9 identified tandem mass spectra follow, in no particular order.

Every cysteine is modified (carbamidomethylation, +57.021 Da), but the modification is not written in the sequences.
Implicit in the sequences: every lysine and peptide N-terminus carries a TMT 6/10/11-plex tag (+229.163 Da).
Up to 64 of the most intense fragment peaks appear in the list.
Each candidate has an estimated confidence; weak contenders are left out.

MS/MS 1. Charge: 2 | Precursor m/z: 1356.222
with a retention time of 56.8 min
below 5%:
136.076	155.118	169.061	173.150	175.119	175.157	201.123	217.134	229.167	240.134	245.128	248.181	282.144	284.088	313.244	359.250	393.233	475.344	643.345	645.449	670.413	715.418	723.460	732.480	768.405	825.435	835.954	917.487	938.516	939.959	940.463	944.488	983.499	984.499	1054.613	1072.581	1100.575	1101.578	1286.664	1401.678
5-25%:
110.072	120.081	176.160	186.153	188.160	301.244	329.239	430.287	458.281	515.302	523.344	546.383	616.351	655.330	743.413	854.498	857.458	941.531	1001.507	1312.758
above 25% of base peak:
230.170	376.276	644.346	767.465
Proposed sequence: VEGEVNSGVGQDGSLLSSPFFK (confident, 99%)
Interpreted peaks: immonium F (120.081); internal-SL (201.123); internal-PF-28 (217.134); whole tag (230.170); internal-PF (245.128); a_1 (301.244); b_1 (329.239); y_1-17 (359.250); y_1 (376.276); a_2 (430.287); b_2 (458.281); b_3 (515.302); y_2 (523.344); a_4 (616.351); b_4 (644.346); y_3 (670.413); a_5 (715.418); b_5 (743.413); y_4 (767.465); y_5 (854.498); b_6 (857.458); y_6 (941.531); b_7 (944.488); b_8-18 (983.499); b_8 (1001.507); y_7 (1054.613); a_9 (1072.581); b_9 (1100.575); b_9 iso1 (1101.578)

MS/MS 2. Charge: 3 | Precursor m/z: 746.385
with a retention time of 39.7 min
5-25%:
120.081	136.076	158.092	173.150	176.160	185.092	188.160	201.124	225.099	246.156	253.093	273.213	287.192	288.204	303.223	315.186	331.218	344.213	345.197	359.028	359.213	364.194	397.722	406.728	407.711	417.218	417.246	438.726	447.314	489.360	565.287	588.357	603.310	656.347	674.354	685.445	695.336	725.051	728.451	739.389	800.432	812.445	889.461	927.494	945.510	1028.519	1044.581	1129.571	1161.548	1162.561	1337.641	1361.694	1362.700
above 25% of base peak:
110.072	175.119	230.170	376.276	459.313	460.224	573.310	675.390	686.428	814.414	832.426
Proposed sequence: DDITASLVTTDHSEM[Oxidation]K (confident, 99%)
Interpreted peaks: immonium H (110.072); whole tag (230.170); b_1 (345.197); y_1 (376.276); y_5-64^2 (406.728); y_5^2 (438.726); y_2-64 (459.313); b_2 (460.224); b_3 (573.310); y_3-64 (588.357); b_4-18 (656.347); b_4 (674.354); y_4-64 (675.390); precursor-64^3 (725.051); y_4 (739.389); y_5-64 (812.445); b_6-18 (814.414); b_6 (832.426); y_14^2 (889.461); b_7-18 (927.494); b_7 (945.510); y_7-64 (1028.519); b_8 (1044.581); y_8-64 (1129.571); b_11 (1361.694); b_11 iso1 (1362.700)

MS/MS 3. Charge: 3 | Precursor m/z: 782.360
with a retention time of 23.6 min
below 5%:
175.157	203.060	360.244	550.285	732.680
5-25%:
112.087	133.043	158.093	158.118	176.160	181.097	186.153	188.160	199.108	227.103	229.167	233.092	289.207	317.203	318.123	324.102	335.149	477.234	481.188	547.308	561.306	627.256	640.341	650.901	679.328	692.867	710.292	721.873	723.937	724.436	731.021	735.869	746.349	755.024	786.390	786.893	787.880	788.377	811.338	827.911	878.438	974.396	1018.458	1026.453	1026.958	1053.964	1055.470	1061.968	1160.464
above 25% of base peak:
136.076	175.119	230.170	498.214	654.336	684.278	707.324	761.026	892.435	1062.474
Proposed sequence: SCTEGKGEYTM[Oxidation]EYCR (confident, 99%)
Interpreted peaks: immonium R-17 (112.087); immonium C(cam) (133.043); immonium Y (136.076); y_1-17 (158.093); y_1 (175.119); whole tag (230.170); a_1 (289.207); b_1 (317.203); y_2-17 (318.123); y_2 (335.149); b_2 (477.234); y_3-17 (481.188); y_3 (498.214); a_3 (550.285); b_6^2 (561.306); y_4 (627.256); b_8^2 (654.336); a_4 (679.328); b_4 (707.324); y_5-64 (710.292); b_9^2 (735.869); precursor-64^3 (761.026); b_10^2 (786.390); b_10^2 iso1 (786.893); y_6-64 (811.338); y_9-64 (1160.464)

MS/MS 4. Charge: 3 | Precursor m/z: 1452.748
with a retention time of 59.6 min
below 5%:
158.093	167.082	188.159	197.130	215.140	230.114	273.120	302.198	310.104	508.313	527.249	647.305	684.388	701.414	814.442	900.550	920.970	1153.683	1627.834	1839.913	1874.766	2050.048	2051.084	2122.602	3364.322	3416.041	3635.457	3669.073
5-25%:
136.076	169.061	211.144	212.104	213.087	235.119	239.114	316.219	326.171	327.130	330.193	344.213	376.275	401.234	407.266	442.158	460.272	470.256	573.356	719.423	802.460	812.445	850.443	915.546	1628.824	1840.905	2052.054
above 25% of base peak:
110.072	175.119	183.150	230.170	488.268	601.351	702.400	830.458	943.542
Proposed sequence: NGSITQIPILTM[Oxidation]PNDDITHPIPDLTGYITEGQIYVDR (fairly confident, 90%)
Interpreted peaks: immonium H (110.072); immonium Y (136.076); y_1-17 (158.093); y_1 (175.119); internal-IP-28 (183.150); internal-IT-18 (197.130); internal-IP (211.144); internal-PN (212.104); internal-PD (213.087); internal-IT (215.140); internal-TQ (230.114); whole tag (230.170); internal-HP (235.119); internal-TH (239.114); y_2-17 (273.120); a_1 (316.219); internal-IPD (326.171); internal-PND (327.130); b_1 (344.213); b_2 (401.234); internal-PNDD (442.158); a_3 (460.272); b_3-18 (470.256); b_3 (488.268); a_4 (573.356); b_4 (601.351); internal-PDLTGY (647.305); b_5-18 (684.388); b_5 (702.400); a_6 (802.460); b_6-18 (812.445); b_6 (830.458); y_7 (850.443); a_7 (915.546); b_7 (943.542); b_9 (1153.683); y_14 (1627.834); y_16 (1839.913); y_16 iso1 (1840.905); y_18 (2050.048); b_17-18 (2051.084); b_17-17 (2052.054)

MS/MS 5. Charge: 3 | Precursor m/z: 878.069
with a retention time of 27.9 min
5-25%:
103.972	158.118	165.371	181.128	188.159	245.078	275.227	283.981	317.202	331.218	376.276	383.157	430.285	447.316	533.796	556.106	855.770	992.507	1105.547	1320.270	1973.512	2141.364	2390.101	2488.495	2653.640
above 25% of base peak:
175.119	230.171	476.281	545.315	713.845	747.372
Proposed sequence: SLDSDESEDEDDDYQQKR (fairly confident, 90%)
Interpreted peaks: y_1 (175.119); whole tag (230.171); b_1 (317.202); b_2 (430.285); y_5^2 (476.281); y_6^2 (533.796); b_3 (545.315); b_5 (747.372)

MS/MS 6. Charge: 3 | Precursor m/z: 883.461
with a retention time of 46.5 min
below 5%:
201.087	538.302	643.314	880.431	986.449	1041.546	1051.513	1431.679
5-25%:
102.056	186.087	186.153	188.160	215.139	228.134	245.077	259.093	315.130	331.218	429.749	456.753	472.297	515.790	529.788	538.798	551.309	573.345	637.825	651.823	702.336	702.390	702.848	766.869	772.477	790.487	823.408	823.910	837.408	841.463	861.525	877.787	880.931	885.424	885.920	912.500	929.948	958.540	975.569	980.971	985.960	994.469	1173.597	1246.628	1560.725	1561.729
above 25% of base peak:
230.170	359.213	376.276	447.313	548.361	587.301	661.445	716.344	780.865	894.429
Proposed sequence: ELTERAEDEEEINAELTAK (confident, 99%)
Interpreted peaks: immonium E (102.056); internal-NA (186.087); internal-AE (201.087); internal-LT (215.139); internal-IN (228.134); whole tag (230.170); internal-ED (245.077); internal-EE (259.093); internal-NAE (315.130); a_1 (331.218); b_1 (359.213); y_1 (376.276); b_5^2 (429.749); y_2 (447.313); b_6-17^2 (456.753); b_2 (472.297); b_7^2 (529.788); y_3 (548.361); b_3 (573.345); b_8^2 (587.301); b_9-17^2 (643.314); b_9^2 (651.823); y_4 (661.445); b_4 (702.390); b_10^2 (716.344); y_5-18 (772.477); b_11^2 (780.865); y_5 (790.487); b_12^2 (837.408); b_5-17 (841.463); y_6 (861.525); precursor-17^3 (877.787); b_13-18^2 (885.424); b_13-17^2 (885.920); b_13^2 (894.429); b_6-17 (912.500); b_14^2 (929.948); y_7-17 (958.540); y_7 (975.569); b_15-17^2 (985.960); b_15^2 (994.469); b_7-17 (1041.546); b_8 (1173.597); b_10 (1431.679); b_11 (1560.725); b_11 iso1 (1561.729)

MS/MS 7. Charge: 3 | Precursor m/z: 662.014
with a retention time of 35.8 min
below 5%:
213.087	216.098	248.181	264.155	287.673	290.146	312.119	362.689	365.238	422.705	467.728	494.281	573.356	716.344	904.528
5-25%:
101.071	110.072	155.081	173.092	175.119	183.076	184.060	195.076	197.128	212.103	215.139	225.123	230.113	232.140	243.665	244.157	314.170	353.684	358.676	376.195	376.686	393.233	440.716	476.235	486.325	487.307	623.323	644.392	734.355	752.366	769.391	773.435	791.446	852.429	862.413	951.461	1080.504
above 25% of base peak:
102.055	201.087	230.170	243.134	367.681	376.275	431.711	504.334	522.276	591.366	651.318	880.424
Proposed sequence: YEETQAELEASQK (confident, 99%)
Interpreted peaks: immonium Q (101.071); immonium E (102.055); internal-AE-28 (173.092); internal-AE-18 (183.076); internal-AE (201.087); internal-TQ-18 (212.103); internal-EL-28 (215.139); internal-SQ (216.098); internal-EL-18 (225.123); internal-TQ (230.113); whole tag (230.170); internal-EL (243.134); y_2-17^2 (244.157); y_3-17^2 (287.673); internal-AEL (314.170); a_1 (365.238); y_1 (376.275); b_1 (393.233); y_2-18 (486.325); y_2-17 (487.307); a_2 (494.281); y_2 (504.334); b_2 (522.276); y_3-18 (573.356); y_3 (591.366); a_3 (623.323); y_4-18 (644.392); b_3 (651.318); b_4-18 (734.355); b_4 (752.366); y_5-18 (773.435); y_5 (791.446); a_5 (852.429); b_5-18 (862.413); b_5 (880.424); y_6 (904.528); b_6 (951.461); b_7 (1080.504)

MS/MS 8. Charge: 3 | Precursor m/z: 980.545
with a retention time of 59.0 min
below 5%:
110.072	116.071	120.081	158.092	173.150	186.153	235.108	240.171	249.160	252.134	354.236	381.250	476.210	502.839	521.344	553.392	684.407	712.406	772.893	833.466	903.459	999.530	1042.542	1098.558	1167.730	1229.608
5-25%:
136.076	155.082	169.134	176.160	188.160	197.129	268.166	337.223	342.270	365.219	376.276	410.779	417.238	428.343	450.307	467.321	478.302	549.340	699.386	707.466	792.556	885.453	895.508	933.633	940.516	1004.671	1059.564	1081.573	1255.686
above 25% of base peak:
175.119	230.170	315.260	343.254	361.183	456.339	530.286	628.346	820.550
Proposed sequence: ILPPGLLAYLDSSDPVPEKDADR (confident, 99%)
Interpreted peaks: immonium Y (136.076); internal-PG (155.082); y_1-17 (158.092); internal-PV-28 (169.134); y_1 (175.119); internal-PV (197.129); whole tag (230.170); internal-AY (235.108); internal-PPG (252.134); internal-PGL (268.166); a_1 (315.260); b_1 (343.254); y_3 (361.183); internal-LPPG (365.219); internal-PGLL (381.250); y_5^2 (417.238); a_2 (428.343); b_2 (456.339); y_4 (476.210); internal-PPGLL (478.302); y_7^2 (530.286); internal-PPGLLA (549.340); b_3 (553.392); y_9^2 (628.346); internal-PEKD (699.386); b_5 (707.466); y_12^2 (772.893); a_6 (792.556); b_6 (820.550); y_5 (833.466); internal-PEKDAD (885.453); internal-PVPEKD (895.508); b_7 (933.633); b_8 (1004.671); y_7-17 (1042.542); y_7 (1059.564); b_9 (1167.730); y_9 (1255.686)

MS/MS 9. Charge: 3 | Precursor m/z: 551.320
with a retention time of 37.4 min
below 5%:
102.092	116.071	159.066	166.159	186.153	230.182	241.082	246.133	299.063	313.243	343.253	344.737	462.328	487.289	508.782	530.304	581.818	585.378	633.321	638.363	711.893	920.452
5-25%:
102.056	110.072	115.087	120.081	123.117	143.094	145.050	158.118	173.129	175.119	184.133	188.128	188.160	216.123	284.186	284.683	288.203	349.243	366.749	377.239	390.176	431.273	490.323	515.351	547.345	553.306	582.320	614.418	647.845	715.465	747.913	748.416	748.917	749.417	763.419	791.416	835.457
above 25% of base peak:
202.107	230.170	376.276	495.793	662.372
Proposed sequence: FLGDEETVRK (confident, 99%)
Interpreted peaks: immonium E (102.056); immonium F (120.081); whole tag (230.170); a_1 (349.243); y_4^2 (366.749); y_1 (376.276); b_1 (377.239); y_5^2 (431.273); a_2 (462.328); b_2 (490.323); y_6^2 (495.793); y_2-17 (515.351); b_3 (547.345); y_7^2 (553.306); y_8^2 (581.818); y_3-17 (614.418); y_9^2 (638.363); b_4 (662.372); y_4-17 (715.465); a_5 (763.419); b_5 (791.416); b_6 (920.452)

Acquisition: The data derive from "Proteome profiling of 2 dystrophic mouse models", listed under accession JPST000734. Organism of origin: Mus musculus. Proteolysis was carried out with trypsin. Acquisition: HCD on Q Exactive.